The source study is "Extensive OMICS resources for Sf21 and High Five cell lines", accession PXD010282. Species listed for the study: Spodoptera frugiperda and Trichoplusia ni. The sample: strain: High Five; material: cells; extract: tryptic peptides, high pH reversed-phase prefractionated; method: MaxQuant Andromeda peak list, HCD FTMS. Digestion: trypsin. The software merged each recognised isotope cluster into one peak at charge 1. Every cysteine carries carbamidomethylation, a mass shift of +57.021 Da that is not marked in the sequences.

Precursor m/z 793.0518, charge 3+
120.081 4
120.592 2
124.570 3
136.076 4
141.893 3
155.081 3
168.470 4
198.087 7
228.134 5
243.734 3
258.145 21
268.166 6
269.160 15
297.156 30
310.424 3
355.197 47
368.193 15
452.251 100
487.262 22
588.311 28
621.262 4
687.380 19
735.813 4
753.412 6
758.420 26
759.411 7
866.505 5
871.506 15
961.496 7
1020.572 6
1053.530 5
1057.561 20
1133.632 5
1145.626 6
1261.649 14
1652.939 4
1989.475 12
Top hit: [+43.0058]-GPVAGYEAEAQGFGELAVTPQSR
Estimated confidence: low
Runners-up: none close
Observed mass: 2376.134 Da
Explained peaks: 297.156 (b3), 588.311 (y5), 758.420 (y7), 487.262 (y4), 1057.561 (y10), 687.380 (y6), 871.506 (y8), 368.193 (b4), 269.160 (a3), 1261.649 (y12), 198.087 (b2), 268.166 (internal PVA), 228.134 (internal VAG), 136.076 (immonium Y), 120.081 (immonium F)